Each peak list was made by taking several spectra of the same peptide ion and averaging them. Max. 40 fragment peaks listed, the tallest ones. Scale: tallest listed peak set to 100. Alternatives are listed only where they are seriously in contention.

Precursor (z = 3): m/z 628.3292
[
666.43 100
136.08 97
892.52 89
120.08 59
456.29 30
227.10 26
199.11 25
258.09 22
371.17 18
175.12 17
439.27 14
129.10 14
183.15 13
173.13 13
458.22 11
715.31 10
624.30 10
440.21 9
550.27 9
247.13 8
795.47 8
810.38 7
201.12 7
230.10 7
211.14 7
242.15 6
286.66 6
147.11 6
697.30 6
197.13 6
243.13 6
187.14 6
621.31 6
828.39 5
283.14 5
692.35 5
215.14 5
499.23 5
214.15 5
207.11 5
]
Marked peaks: y1 (175.12); y4 (456.29); y6 (666.43); y7 (795.47); y8 (892.52); b2 (242.15); b4 (458.22); b6 (715.31); b7 (828.39); y4-NH3 (439.27); b4-H2O (440.21); b6-H2O (697.30); b7-H2O (810.38); a2 (214.15); internal LS-CO (173.13); internal PL-CO (183.15); internal EP-CO (199.11); internal LS (201.12); internal PL (211.14); internal EP (227.10); internal PC[Carbamidomethyl]-CO (230.10); internal PC[Carbamidomethyl] (258.09); internal PC[Carbamidomethyl]L (371.17); immonium Y (136.08)
Proposed sequence: QLSEPC[Carbamidomethyl]LYPEPLPALR (prob. 99%)
Chemical formula: C85H135N21O25S | Monoisotopic mass: 1881.9659 Da | Share of listed intensity explained: 78% | Bonds covered: 9 of 15 | Protein match: Keratinocyte proline-rich protein (KPRP, Q5T749) | Organism: Homo sapiens | Stretches of unproven order: Q1-L2, S3-E4, P5-C6, P11-L12, P13-L15

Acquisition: Species sampled: Homo sapiens. Tandem mass spectra were obtained by HCD.